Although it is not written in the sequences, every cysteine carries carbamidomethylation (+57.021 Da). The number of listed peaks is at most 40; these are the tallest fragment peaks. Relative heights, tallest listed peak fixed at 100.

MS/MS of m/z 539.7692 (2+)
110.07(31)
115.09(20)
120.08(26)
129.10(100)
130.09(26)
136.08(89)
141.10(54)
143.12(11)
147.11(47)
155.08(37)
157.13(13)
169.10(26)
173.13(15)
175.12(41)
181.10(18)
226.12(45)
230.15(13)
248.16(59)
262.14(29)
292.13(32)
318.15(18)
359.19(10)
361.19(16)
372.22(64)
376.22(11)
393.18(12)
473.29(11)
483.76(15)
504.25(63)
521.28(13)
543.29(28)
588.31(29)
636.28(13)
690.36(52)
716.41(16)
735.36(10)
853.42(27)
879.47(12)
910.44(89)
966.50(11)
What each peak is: y1 +K (147.11) | y3 +PQ (372.22) | y5 +GN (543.29) | y6 +F (690.36) | y7 +Y (853.42) | y8 +G (910.44) | y9^2 +P (504.25) | b2 +AP (169.10) | b3 +G (226.12) | y1-H2O (129.10) | y1-NH3 (130.09) | a2 (141.10) | internal PG (155.08) | internal PGY (318.15) | internal PGYFGN (636.28) | Imm-F (120.08) | Imm-Y (136.08)
Possible identities:
1. APGYFGNPQK (confidence 99%)
Chemical formula: C50H71N13O14
Precursor mass error: -0.5 ppm
Explained intensity: 64%
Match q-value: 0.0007
Species: Homo sapiens
Measured neutral mass: 1077.524 Da
Specificity: one end was not made by the enzyme

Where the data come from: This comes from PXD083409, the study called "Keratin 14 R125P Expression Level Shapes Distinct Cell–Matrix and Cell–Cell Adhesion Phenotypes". Sample from Homo sapiens. Sample details: material: integrin adhesion complexes from keratinocytes; time: 72 h culture; extract: DTBP-crosslinked integrin adhesion complex isolation, in-gel trypsin digestion. Proteolysis: trypsin. Run on Q Exactive HF.